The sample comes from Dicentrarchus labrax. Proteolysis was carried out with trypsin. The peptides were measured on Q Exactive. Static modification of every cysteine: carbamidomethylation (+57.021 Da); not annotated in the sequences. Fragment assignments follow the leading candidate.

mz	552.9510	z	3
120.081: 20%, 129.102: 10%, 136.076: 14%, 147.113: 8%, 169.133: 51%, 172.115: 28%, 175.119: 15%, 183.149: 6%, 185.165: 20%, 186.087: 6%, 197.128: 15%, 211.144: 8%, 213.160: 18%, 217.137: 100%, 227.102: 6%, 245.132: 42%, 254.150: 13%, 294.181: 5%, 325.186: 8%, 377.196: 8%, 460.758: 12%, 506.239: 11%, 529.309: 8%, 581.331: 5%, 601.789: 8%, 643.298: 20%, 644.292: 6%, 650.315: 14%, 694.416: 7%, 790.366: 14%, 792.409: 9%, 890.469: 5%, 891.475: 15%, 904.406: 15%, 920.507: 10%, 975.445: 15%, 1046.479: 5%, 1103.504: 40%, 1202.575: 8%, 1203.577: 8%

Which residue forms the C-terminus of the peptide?
R (arginine).

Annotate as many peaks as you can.
m/z 120.081: F immonium
m/z 169.133: PV-CO internal
m/z 175.119: y1
m/z 183.149: LP-CO internal
m/z 186.087: AN internal
m/z 197.128: PV internal
m/z 211.144: LP internal
m/z 217.137: a2
m/z 245.132: b2
m/z 254.150: PVG internal
m/z 325.186: PVGA internal
m/z 377.196: y3
m/z 506.239: y4
m/z 601.789: y11^2
m/z 643.298: y5
m/z 650.315: y12^2
m/z 790.366: y6
m/z 904.406: y7
m/z 975.445: y8
m/z 1046.479: y9
m/z 1103.504: y10
m/z 1202.575: y11
m/z 1203.577: y11 M+1

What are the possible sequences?
MILPVGAANFHEAMR
Confidence: almost certain

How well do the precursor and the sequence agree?
The mass error is +2.2 ppm, as the calculated m/z is 552.9498.

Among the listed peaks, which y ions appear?
y1, y3, y4, y5, y6, y7, y8, y9, y10, y11 and y12.

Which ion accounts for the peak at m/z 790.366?
At m/z 790.366: y6, corresponding to the last 6 residues (FHEAMR), charge 1+.